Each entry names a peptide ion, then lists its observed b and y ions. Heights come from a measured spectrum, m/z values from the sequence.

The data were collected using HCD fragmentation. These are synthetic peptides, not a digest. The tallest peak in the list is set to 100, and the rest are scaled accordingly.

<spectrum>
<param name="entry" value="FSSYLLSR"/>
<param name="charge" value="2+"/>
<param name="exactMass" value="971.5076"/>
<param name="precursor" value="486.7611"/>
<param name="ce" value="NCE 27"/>
<mz>175.119 235.108 262.151 322.140 326.195 369.711 375.235 488.319 598.287 651.382 738.414 825.446</mz>
<RelativeIntensity>3.00 28.00 11.00 2.00 1.00 1.00 27.00 38.99 1.00 30.00 100.00 50.00</RelativeIntensity>
<label>"y1" "b2" "y2" "b3" "y5^2+" "y6^2+" "y3" "y4" "b5" "y5" "y6" "y7"</label>
</spectrum>

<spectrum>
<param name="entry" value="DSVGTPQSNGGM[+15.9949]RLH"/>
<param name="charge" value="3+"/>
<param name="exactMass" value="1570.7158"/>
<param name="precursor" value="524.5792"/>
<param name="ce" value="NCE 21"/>
<mz>156.077 203.066 302.135 359.156 460.204 556.767 607.291 635.802 685.336 686.340</mz>
<RelativeIntensity>6.00 11.00 3.00 3.00 5.00 54.00 12.00 100.00 26.00 5.00</RelativeIntensity>
<label>"y1" "b2" "b3" "b4" "b5" "y10^2+" "y11^2+" "y12^2+" "y13^2+" "y6"</label>
</spectrum>

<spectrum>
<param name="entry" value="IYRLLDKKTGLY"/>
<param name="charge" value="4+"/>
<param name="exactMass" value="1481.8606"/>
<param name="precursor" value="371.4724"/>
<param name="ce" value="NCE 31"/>
<mz>182.081 217.132 277.155 295.165 355.216 402.912 412.729 433.256 457.266 515.824 525.813 546.340 594.859 603.864 709.424 774.451 824.451 902.546</mz>
<RelativeIntensity>100.00 2.00 1.00 5.00 4.00 4.00 2.00 22.00 24.00 6.00 1.00 15.00 79.00 6.00 2.00 5.00 3.00 2.00</RelativeIntensity>
<label>"y1" "b3^2+" "b2" "y2" "y6^2+" "y10^3+" "y7^2+" "b3" "y11^3+" "b8^2+" "y9^2+" "b4" "b10^2+" "y10^2+" "y6" "b6" "y7" "b7"</label>
</spectrum>

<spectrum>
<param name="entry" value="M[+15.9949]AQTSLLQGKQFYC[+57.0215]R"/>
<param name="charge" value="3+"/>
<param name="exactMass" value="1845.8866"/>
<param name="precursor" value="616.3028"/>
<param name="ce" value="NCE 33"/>
<mz>175.119 219.080 335.150 347.138 451.221 479.732 498.213 543.761 600.303 645.281 656.845 700.361 750.885 773.340 814.914 850.433 901.435 958.456 1086.515 1199.599 1312.683 1399.715</mz>
<RelativeIntensity>26.00 33.01 18.99 24.00 10.00 15.00 31.01 13.00 43.99 68.02 20.00 43.99 58.01 87.01 21.00 18.01 21.00 100.00 60.99 31.01 4.00 4.00</RelativeIntensity>
<label>"y1" "b2" "y2" "b3" "y6^2+" "y7^2+" "y3" "y8^2+" "y9^2+" "y4" "y10^2+" "y11^2+" "y12^2+" "y5" "y13^2+" "y14^2+" "y6" "y7" "y8" "y9" "y10" "y11"</label>
</spectrum>

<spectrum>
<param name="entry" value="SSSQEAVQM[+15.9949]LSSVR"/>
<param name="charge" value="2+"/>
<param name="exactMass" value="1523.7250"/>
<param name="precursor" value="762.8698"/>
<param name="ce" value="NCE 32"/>
<mz>175.071 175.119 262.103 274.187 361.219 390.162 418.718 448.251 468.253 519.205 561.336 590.242 632.322 689.310 708.371 817.369 836.429 935.498 964.404 1006.535 1077.488 1135.578 1263.636 1350.668</mz>
<RelativeIntensity>30.00 29.00 2.00 11.00 36.01 11.00 4.00 56.98 1.00 18.99 34.01 15.00 2.00 8.00 40.99 2.00 100.00 58.98 3.00 66.99 1.00 40.99 5.00 2.00</RelativeIntensity>
<label>"b2" "y1" "b3" "y2" "y3" "b4" "y7^2+" "y4" "y8^2+" "b5" "y5" "b6" "y11^2+" "b7" "y6" "b8" "y7" "y8" "b9" "y9" "b10" "y10" "y11" "y12"</label>
</spectrum>

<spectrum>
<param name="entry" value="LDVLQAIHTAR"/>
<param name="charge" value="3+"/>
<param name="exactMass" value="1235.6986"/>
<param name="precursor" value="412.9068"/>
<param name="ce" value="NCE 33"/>
<mz>175.119 229.118 242.635 246.156 299.177 328.187 334.696 347.204 398.725 455.267 484.263 504.801 562.315 597.347 668.384 796.442 909.526</mz>
<RelativeIntensity>16.00 40.99 18.01 10.00 6.00 13.00 10.00 32.01 13.00 25.00 75.00 4.00 5.00 50.00 100.00 66.99 20.00</RelativeIntensity>
<label>"y1" "b2" "y4^2+" "y2" "y5^2+" "b3" "y6^2+" "y3" "y7^2+" "y8^2+" "y4" "y9^2+" "y10^2+" "y5" "y6" "y7" "y8"</label>
</spectrum>

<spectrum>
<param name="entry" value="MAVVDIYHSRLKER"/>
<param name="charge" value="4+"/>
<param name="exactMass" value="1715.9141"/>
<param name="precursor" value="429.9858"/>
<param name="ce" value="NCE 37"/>
<mz>175.119 203.085 302.153 304.162 309.182 351.224 363.537 394.741 401.232 432.257 463.270 544.802 601.344 658.857 708.391 757.926 788.474 925.533</mz>
<RelativeIntensity>47.00 17.00 3.00 4.00 4.00 2.00 2.00 13.00 2.00 5.00 31.01 46.00 99.02 100.00 64.99 4.00 2.00 1.00</RelativeIntensity>
<label>"y1" "b2" "b3" "y2" "y7^3+" "y5^2+" "y8^3+" "y6^2+" "y9^3+" "y3" "y7^2+" "y8^2+" "y9^2+" "y10^2+" "y11^2+" "y12^2+" "y6" "y7"</label>
</spectrum>

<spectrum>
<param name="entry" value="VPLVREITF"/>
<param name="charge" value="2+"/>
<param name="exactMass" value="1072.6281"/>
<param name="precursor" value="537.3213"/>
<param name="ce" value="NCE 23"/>
<mz>166.086 197.128 267.134 310.213 404.258 409.281 439.261 454.782 487.787 665.362 694.425 764.430 807.509 877.514 908.556 974.567</mz>
<RelativeIntensity>11.00 9.00 16.00 4.00 4.00 2.00 3.00 18.01 100.00 5.00 1.00 8.00 17.00 22.00 10.00 12.00</RelativeIntensity>
<label>"y1" "b2" "y2" "b3" "b7^2+" "b4" "y7^2+" "b8^2+" "y8^2+" "y5" "b6" "y6" "b7" "y7" "b8" "y8"</label>
</spectrum>

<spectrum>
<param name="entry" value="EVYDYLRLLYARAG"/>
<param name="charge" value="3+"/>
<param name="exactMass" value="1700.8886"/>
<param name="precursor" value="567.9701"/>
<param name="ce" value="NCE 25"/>
<mz>229.118 269.143 325.685 374.215 460.277 516.819 537.278 598.351 650.362 655.864 737.396 763.446 786.930</mz>
<RelativeIntensity>8.00 3.00 1.00 6.00 15.00 25.00 35.01 38.99 5.00 62.99 100.00 3.00 2.00</RelativeIntensity>
<label>"b2" "y5^2+" "y6^2+" "y4" "y8^2+" "y9^2+" "y5" "y10^2+" "y6" "y11^2+" "y12^2+" "y7" "y13^2+"</label>
</spectrum>

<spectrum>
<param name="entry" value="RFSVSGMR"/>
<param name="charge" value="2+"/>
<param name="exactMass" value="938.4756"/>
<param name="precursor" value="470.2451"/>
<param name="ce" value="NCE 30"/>
<mz>175.119 304.177 363.181 391.209 450.213 490.277 549.281 577.309 634.331 636.313 765.371 783.382</mz>
<RelativeIntensity>100.00 6.00 3.00 7.00 8.00 14.00 11.00 15.00 58.01 45.00 54.98 77.00</RelativeIntensity>
<label>"y1" "b2" "y3" "b3" "y4" "b4" "y5" "b5" "b6" "y6" "b7" "y7"</label>
</spectrum>

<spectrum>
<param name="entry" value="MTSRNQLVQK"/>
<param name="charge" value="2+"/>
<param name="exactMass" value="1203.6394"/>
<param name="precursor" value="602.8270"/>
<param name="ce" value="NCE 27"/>
<mz>147.113 233.095 275.171 359.669 374.240 416.211 465.745 476.229 486.783 487.324 529.774 537.307 590.271 718.330 831.414 930.483 972.559 1058.541 1073.606</mz>
<RelativeIntensity>23.00 4.00 37.01 7.00 15.00 14.00 9.00 3.00 5.00 3.00 7.00 5.00 3.00 9.00 32.01 100.00 3.00 42.99 2.00</RelativeIntensity>
<label>"y1" "b2" "y2" "b6^2+" "y3" "b7^2+" "b8^2+" "b4" "y8^2+" "y4" "b9^2+" "y9^2+" "b5" "b6" "b7" "b8" "y8" "b9" "y9"</label>
</spectrum>

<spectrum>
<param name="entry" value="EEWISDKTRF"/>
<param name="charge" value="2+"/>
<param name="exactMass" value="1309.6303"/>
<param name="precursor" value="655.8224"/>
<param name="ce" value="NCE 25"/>
<mz>166.086 259.092 322.187 377.198 423.235 433.740 445.172 526.780 551.330 558.256 573.283 591.301 645.288 666.357 753.389 760.315 866.473 888.410 1052.552</mz>
<RelativeIntensity>2.00 18.99 3.00 3.00 7.00 9.00 36.01 68.99 21.00 7.00 20.00 15.00 2.00 15.00 100.00 2.00 43.99 1.00 23.00</RelativeIntensity>
<label>"y1" "b2" "y2" "y6^2+" "y3" "y7^2+" "b3" "y8^2+" "y4" "b4" "b9^2+" "y9^2+" "b5" "y5" "y6" "b6" "y7" "b7" "y8"</label>
</spectrum>